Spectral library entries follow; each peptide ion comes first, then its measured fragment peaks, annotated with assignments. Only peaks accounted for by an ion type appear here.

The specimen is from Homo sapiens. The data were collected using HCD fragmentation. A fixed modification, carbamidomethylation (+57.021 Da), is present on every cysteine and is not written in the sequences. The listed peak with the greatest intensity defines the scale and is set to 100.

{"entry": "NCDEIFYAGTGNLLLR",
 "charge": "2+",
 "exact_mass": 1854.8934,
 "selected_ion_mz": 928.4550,
 "x": [175.119, 247.087, 258.054, 275.081, 276.065, 288.203, 358.161, 373.081, 390.107, 401.285, 405.107, 491.153, 502.122, 518.194, 519.150, 604.237, 615.208, 632.234, 685.436, 779.300, 786.484, 843.504, 914.542, 1077.605, 1207.648, 1224.673, 1337.757, 1466.799, 1467.796, 1581.830],
 "h": [9, 5, 5, 34, 4, 8, 4, 5, 20, 6, 11, 6, 10, 4, 53, 5, 5, 11, 13, 4, 9, 60, 65, 70, 4, 100, 29, 8, 10, 13],
 "ann": ["y1", "a2", "b2-NH3", "b2", "CD internal", "y2", "DEI internal", "b3-NH3", "b3", "y3", "CDE internal", "a4", "b4-NH3", "CDEI internal", "b4", "a5", "b5-NH3", "b5", "y6", "b6", "y7", "y8", "y9", "y10", "y11-NH3", "y11", "y12", "y13", "y13 13C", "y14"]}
Est. probability: 0.99

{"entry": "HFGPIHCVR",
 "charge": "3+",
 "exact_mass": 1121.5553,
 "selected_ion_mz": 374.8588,
 "x": [86.097, 110.072, 120.081, 127.087, 133.043, 155.081, 175.119, 257.140, 274.188, 285.134, 286.142, 298.097, 324.146, 342.156, 391.209, 417.190, 419.721, 434.218, 493.256, 524.296, 552.292, 571.277, 684.358, 781.412],
 "h": [12, 100, 5, 2, 1, 5, 8, 8, 4, 11, 17, 1, 4, 13, 7, 1, 13, 24, 4, 5, 10, 27, 4, 1],
 "ann": ["immonium L/I", "immonium H", "immonium F", "GP-CO internal", "immonium C(cam)", "GP internal", "y1", "a2", "y2", "b2", "y4++", "HC internal", "b3-H2O", "b3", "y6++", "y3-NH3", "y7++", "y3", "y8++", "a5", "b5", "y4", "y5", "y6"]}
Est. probability: 0.99

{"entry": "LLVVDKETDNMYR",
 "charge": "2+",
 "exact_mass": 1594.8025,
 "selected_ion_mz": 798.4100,
 "x": [136.076, 158.092, 171.150, 175.119, 185.165, 199.144, 199.181, 213.160, 227.176, 244.130, 312.228, 314.171, 321.156, 326.244, 338.182, 343.198, 355.160, 373.173, 425.313, 427.255, 469.222, 472.242, 540.344, 566.238, 583.267, 698.297, 779.465, 781.328, 910.374, 928.384, 1013.546, 1039.461, 1056.479, 1154.476, 1171.506, 1253.551, 1270.581, 1369.647, 1370.641],
 "h": [4, 5, 10, 16, 6, 6, 69, 8, 100, 11, 2, 6, 5, 34, 6, 1, 2, 2, 2, 1, 5, 2, 1, 6, 64, 9, 1, 1, 6, 26, 2, 3, 26, 5, 31, 4, 18, 8, 8],
 "ann": ["immonium Y", "y1-NH3", "VV-CO internal", "y1", "LV-CO internal", "VV internal", "a2", "LV internal", "b2", "DK internal", "LVV internal", "VVD internal", "y2-NH3", "b3", "y2", "VDK internal", "DKE-H2O internal", "DKE internal", "b4", "LVVD internal", "y3", "VDKE internal", "b5", "y4-NH3", "y4", "y5", "b7-H2O", "y6-H2O", "y7-H2O", "y7", "b9", "y8-NH3", "y8", "y9-NH3", "y9", "y10-NH3", "y10", "y11", "y11 13C"]}
Est. probability: 0.99

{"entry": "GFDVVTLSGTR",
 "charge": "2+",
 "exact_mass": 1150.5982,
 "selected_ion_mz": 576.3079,
 "x": [86.097, 88.040, 112.087, 120.081, 173.129, 175.119, 177.102, 187.107, 201.123, 205.097, 215.103, 215.139, 263.104, 276.166, 316.162, 320.124, 333.187, 391.196, 403.195, 419.192, 420.221, 518.258, 533.304, 567.296, 616.342, 634.351, 733.419, 832.495, 947.515],
 "h": [60, 3, 3, 44, 6, 16, 50, 19, 3, 41, 10, 2, 6, 2, 3, 90, 14, 15, 2, 15, 28, 7, 24, 2, 3, 84, 100, 16, 29],
 "ann": ["immonium L/I", "immonium D", "immonium R-NH3", "immonium F", "VT-CO internal", "y1", "a2", "DV-CO internal", "VT internal", "b2", "DV internal", "TL internal", "FD internal", "y2", "y3-NH3", "b3", "y3", "a4", "y4-NH3", "b4", "y4", "b5", "y5", "prec-H2O++", "y6-H2O", "y6", "y7", "y8", "y9"]}
Est. probability: 0.99

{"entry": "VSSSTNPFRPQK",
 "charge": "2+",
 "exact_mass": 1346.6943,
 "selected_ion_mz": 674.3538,
 "x": [129.102, 130.086, 147.113, 157.061, 159.113, 169.097, 175.071, 187.108, 216.098, 226.119, 256.129, 343.161, 372.223, 386.728, 401.230, 443.746, 444.212, 494.271, 528.328, 537.788, 558.252, 572.793, 576.263, 581.306, 616.304, 624.818, 665.356, 665.843, 755.423, 772.445, 869.457, 886.489, 970.505, 976.486, 987.537, 1074.566, 1161.601, 1201.583, 1231.614, 1248.632],
 "h": [14, 4, 9, 3, 17, 7, 6, 20, 3, 6, 15, 7, 29, 5, 5, 5, 4, 5, 8, 8, 5, 3, 4, 18, 6, 25, 7, 15, 5, 100, 4, 36, 3, 19, 16, 12, 17, 4, 3, 9],
 "ann": ["y1-H2O", "y1-NH3", "y1", "SS-H2O internal", "a2", "b2-H2O", "SS internal", "b2", "TN internal", "PQ internal", "b3-H2O", "b4-H2O", "y3", "y6++", "PFR internal", "y7++", "b5-H2O", "y8++", "y4", "y9++", "b6-H2O", "y10-NH3++", "b6", "y10++", "y11-NH3++", "y11++", "prec-H2O++", "prec-NH3++", "y6-NH3", "y6", "y7-NH3", "y7", "y8-NH3", "b9", "y8", "y9", "y10", "b11", "y11-NH3", "y11"]}
Est. probability: 0.99

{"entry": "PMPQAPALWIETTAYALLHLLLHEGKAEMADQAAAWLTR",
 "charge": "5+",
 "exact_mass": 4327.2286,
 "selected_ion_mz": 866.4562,
 "x": [110.072, 136.076, 159.092, 175.119, 201.106, 226.119, 229.100, 243.134, 272.176, 276.167, 297.156, 300.171, 389.251, 454.212, 465.246, 468.261, 525.249, 575.330, 578.330, 646.368, 693.339, 710.385, 717.405, 788.443, 806.423, 809.906, 886.812, 916.501, 941.166, 942.952, 943.455, 964.846, 992.503, 998.528, 1031.529, 1032.210, 1032.543, 1056.037, 1075.223, 1102.564, 1105.584, 1112.583, 1174.947, 1181.113, 1233.606, 1237.652, 1294.195, 1329.710, 1362.650, 1411.245, 1433.688],
 "h": [6, 7, 100, 7, 33, 25, 19, 10, 13, 9, 34, 9, 12, 7, 8, 9, 31, 20, 21, 27, 17, 7, 35, 23, 54, 6, 7, 14, 19, 9, 11, 16, 36, 15, 12, 21, 48, 8, 29, 11, 9, 8, 6, 15, 7, 8, 6, 7, 6, 7, 8],
 "ann": ["immonium H", "immonium Y", "immonium W", "y1", "a2", "PQ internal", "b2", "IE internal", "LW-CO internal", "y2", "PQA internal", "LW internal", "y3", "b4", "PQAPA internal", "PALW internal", "b5", "y4", "PQAPAL internal", "y5", "b7", "PALWIE internal", "y6", "y7", "b8", "y15++", "y24+++", "y8", "y25+++", "y17++", "y17++ 13C", "y26+++", "b9", "y27+++", "y9", "y28+++", "b28+++", "y19++", "y29+++", "y10", "b10", "y20++", "y31+++", "y21++", "y11", "y22++", "y23++", "y24++", "y12", "y25++", "y13"]}
Est. probability: 0.99